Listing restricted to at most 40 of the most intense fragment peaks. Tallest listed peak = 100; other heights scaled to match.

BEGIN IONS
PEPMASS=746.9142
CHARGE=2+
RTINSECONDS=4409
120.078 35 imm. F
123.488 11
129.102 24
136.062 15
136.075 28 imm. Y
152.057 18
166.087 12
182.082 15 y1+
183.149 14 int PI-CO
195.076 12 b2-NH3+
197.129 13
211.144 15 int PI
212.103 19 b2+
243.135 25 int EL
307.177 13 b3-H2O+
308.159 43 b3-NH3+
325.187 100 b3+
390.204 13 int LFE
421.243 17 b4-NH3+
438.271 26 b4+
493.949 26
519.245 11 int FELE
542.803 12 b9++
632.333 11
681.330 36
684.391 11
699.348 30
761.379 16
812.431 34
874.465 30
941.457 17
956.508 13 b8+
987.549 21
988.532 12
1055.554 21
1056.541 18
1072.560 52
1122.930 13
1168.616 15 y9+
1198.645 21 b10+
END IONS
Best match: NPILFELEKNLY
P(correct): 0.99
Lower-ranked matches: none close
Calculated mass: 1491.7973 Da; Mass error: +11.1 ppm; Explained intensity: 50%; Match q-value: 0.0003; Source protein: Eukaryotic translation initiation factor 2D (EIF2D, P41214); Position in protein: 69-80

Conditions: Sample species: Homo sapiens. The sample: strain: C1R.B*35:01; material: B-lymphoblastoid cells; genotype: transfected with HLA-B*35:01; treatment: uninfected; extract: HLA class I peptides immunopurified with W6/32 antibody; fraction: pool 1. The spectra come from peptides that were not subjected to protease digestion. Analysis was carried out on Q Exactive.